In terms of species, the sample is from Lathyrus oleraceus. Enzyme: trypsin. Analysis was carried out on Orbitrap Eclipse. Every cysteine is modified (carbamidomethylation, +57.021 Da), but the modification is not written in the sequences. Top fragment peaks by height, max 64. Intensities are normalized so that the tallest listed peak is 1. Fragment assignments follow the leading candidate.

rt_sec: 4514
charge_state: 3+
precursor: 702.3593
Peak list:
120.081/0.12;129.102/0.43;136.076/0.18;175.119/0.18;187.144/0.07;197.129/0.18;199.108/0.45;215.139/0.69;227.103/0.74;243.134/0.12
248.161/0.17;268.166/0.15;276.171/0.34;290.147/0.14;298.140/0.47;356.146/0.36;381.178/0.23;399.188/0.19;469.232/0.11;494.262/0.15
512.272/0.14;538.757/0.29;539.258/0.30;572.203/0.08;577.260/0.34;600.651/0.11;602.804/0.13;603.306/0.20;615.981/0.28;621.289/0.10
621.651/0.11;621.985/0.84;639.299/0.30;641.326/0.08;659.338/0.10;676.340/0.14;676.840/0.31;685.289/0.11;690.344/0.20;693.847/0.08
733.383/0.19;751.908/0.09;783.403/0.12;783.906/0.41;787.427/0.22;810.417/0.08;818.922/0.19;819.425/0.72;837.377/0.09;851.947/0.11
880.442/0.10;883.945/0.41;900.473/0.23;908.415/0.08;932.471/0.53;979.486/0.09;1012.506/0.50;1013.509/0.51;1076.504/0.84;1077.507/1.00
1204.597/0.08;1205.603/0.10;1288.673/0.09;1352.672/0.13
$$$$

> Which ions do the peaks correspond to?
mz,ion
175.119,y1 +R
290.147,y2 +D
577.260,y5 +GTE
690.344,y6 +I
837.377,y7 +M(+15.99)
908.415,y8 +A
1076.504,y10 +PA
538.757,y10++
1204.597,y11 +K
602.804,y11++
676.340,y12++ +F
783.403,y14++ +TI
818.922,y15++ +A
621.651,y17+++ +PE
243.134,b2 +EL
469.232,b4 +PE
1012.506,y10-CH4SO
810.417,y15-NH3++
215.139,a2
298.140,internal PEA
399.188,internal PEAT
512.272,internal PEATI
659.338,internal PEATIF
120.081,immonium F
539.258,y10++ 13C
1013.509,y10-CH4SO 13C
1077.507,y10 13C
1205.603,y11 13C

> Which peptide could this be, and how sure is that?
ELPEATIFKPAAM(+15.99)IGTEDR (very high, 99%)